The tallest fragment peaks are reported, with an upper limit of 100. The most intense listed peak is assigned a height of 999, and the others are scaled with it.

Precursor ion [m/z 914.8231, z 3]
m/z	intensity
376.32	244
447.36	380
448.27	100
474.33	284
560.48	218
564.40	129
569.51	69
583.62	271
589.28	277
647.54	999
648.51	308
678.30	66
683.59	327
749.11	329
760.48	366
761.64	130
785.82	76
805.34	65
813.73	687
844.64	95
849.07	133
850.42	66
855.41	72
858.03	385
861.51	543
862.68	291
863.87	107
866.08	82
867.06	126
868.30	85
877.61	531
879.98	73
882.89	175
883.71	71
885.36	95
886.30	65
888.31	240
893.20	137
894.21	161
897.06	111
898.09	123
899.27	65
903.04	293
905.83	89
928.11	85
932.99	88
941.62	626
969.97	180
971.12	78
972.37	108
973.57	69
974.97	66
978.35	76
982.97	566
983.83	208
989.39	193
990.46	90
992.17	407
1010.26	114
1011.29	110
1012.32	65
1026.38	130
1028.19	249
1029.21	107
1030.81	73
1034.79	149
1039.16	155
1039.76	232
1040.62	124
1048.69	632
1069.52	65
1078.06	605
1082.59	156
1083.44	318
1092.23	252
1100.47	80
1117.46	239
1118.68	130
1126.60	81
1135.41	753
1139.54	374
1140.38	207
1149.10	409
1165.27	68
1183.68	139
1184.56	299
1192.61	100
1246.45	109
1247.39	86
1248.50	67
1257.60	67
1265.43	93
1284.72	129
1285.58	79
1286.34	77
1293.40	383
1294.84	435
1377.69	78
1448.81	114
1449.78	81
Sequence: (tmt)-EDDRVAIHEAMEQQTISIAK(tmt)
Conf.: 0.99
Modifications: a TMT 6/10/11-plex tag on the N-terminus and a TMT 6/10/11-plex tag on K20
Formula: C111[13C]8H198N30[15N]2O39S
Explained intensity: 54%
Bonds covered: 16 of 19
Organism: Homo sapiens
Observed mass: 2741.447 Da
Residues whose order the peaks leave open: R4-I7
Peaks accounted for:
ion	m/z
y1	376.32
y2	447.36
y2 M+1	448.27
b2	474.33
y3	560.48
b8++	583.62
b3	589.28
y4	647.54
y4 M+1	648.51
b10++	683.59
b11++	749.11
y5	760.48
y5 M+1	761.64
b12++	813.73
b5 or y6-NH3	844.64
y13++	858.03
y6	861.51
y6 M+1	862.68
b13++	877.61
b14++	941.62
b15++	992.17
b16-H2O++	1039.76
b16++	1048.69
y17++	1078.06
b17++	1092.23
y18++	1135.41
y19++	1192.61
b9	1294.84
y10	1377.69
y11	1448.81
y11 M+1	1449.78

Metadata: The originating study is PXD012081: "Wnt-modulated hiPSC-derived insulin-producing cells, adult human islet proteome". Taxonomy: Homo sapiens. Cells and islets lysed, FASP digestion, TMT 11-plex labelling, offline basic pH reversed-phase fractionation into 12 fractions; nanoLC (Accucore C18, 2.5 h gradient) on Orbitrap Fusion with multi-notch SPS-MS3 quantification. Conditions of this sample: run type: fraction series; material: hiPSC-derived pancreatic endocrine cells and adult pancreatic islets (mixed in TMT pool); extract: basic pH reversed-phase peptide fraction. The peptides result from digestion with trypsin. For these measurements the instrument was Orbitrap Fusion and fragmentation was done by CID. MS2 resolution: low (0.5 m/z tolerance).